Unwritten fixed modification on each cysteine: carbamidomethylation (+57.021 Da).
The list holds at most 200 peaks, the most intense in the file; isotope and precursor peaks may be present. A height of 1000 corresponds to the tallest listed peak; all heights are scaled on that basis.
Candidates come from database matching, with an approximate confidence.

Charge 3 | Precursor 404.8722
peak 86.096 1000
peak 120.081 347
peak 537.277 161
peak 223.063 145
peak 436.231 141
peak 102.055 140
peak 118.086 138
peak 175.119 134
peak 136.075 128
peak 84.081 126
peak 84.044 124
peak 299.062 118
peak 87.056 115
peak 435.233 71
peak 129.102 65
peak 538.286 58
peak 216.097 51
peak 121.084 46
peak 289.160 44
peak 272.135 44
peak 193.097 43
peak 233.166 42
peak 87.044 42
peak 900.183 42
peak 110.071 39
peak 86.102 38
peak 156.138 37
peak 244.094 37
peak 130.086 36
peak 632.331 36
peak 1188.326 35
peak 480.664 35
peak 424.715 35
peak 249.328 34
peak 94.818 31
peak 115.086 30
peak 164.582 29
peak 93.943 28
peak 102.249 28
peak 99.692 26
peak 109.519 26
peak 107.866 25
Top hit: NEVYGITFNR - 0.99
Mods: none
Chemical formula: C54H81N15O17
Mass error: +1.1 ppm
Explained intensity: 65%
Bonds covered: 5 of 9
Neutral mass: 1211.595 Da
Order not shown by the fragments: N1-E2, V3-I6
Peak identities:
- 84.044: imm. E-H2O
- 86.096: imm. L/I
- 87.056: a1
- 102.055: imm. E
- 120.081: imm. F
- 121.084: imm. F isotope
- 136.075: imm. Y
- 175.119: y1
- 216.097: a2
- 244.094: b2
- 272.135: y2-NH3
- 289.160: y2
- 436.231: y3
- 537.277: y4
- 538.286: y4 isotope

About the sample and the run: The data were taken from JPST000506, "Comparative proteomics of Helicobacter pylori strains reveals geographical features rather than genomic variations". Sample conditions: organism: Helicobacter pylori. The protease used was trypsin.